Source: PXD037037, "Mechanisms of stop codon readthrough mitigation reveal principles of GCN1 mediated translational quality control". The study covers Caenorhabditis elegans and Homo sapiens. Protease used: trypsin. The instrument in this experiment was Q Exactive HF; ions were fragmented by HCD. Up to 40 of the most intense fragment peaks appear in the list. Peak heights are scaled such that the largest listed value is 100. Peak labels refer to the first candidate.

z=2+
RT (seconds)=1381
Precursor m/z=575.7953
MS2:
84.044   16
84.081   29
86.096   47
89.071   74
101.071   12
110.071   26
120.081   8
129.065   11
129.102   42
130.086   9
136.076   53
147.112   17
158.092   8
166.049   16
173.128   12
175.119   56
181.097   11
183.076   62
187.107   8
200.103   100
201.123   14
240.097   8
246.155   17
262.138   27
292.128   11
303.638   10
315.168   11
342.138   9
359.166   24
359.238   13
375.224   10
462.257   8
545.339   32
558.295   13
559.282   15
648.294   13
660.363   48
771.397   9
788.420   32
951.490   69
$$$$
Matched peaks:
imm(Q-NH3): 84.044
imm(L/I): 86.096
imm(Q): 101.071
imm(Y): 136.076
y1-NH3: 158.092
y1: 175.119
b2-NH3: 183.076
b2: 200.103
y2: 246.155
internal-QY: 292.128
y3: 359.238
y4: 545.339
y5: 660.363
y6-NH3: 771.397
y6: 788.420
y7: 951.490
Peptide matches:
1) AQYQDK(cm)LAR [75%]
Observed mass: 1149.576 Da